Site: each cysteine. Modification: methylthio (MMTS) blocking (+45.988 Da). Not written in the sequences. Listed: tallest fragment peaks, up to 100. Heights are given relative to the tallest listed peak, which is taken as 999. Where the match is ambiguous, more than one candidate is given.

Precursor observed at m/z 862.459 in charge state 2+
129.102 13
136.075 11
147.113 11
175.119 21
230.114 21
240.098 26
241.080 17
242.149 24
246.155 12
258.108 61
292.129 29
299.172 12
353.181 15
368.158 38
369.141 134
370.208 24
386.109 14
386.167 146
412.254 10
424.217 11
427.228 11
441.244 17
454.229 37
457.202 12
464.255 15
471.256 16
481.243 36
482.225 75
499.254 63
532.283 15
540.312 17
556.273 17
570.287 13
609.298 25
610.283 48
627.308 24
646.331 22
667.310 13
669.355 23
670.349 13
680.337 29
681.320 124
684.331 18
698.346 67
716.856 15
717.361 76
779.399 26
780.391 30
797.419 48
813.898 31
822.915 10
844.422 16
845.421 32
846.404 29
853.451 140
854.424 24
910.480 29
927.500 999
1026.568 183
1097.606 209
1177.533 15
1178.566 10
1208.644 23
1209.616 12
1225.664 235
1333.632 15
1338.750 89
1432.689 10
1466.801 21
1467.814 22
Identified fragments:
175.119 y1
230.114 a2
240.098 b2-H2O
241.080 b2-NH3
242.149 int. QI
246.155 y2
258.108 b2
299.172 int. QAV
368.158 b3-H2O
369.141 b3-NH3
370.208 int. QIQ
386.167 b3
412.254 int. IQAV
441.244 int. QIQA
464.255 y9(2+)
471.256 a4
481.243 b4-H2O
482.225 b4-NH3
499.254 b4
532.283 y5
609.298 b5-H2O
610.283 b5-NH3
627.308 b5
646.331 y6
670.349 a6
680.337 b6-H2O
681.320 b6-NH3
698.346 b6
717.361 y7
779.399 b7-H2O
780.391 b7-NH3
797.419 b7
853.451 p-H2O(2+)
910.480 y9-NH3
927.500 y9
1026.568 y10
1097.606 y11
1208.644 y12-NH3
1225.664 y12
1338.750 y13
1466.801 y14
1467.814 y14 13C
Proposed peptide: QEQIQAVPIANSQAAR, near certain
Monoisotopic mass: 1722.9013 Da; Intensity explained: 87%; Cleavages seen: 11 of 15; Observed mass: 1722.903 Da; Residues whose order the peaks leave open: Q1-E2, P8-I9, S12-A14

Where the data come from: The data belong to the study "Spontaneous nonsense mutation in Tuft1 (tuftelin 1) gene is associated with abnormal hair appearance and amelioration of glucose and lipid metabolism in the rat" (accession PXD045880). The sample comes from Rattus norvegicus. Recorded for this sample: strain: BXH6 recombinant inbred; material: liver; genotype: Tuft1 nonsense mutant. Proteins were subjected to digestion with trypsin. Run on Orbitrap Exploris 480, fragmented with HCD.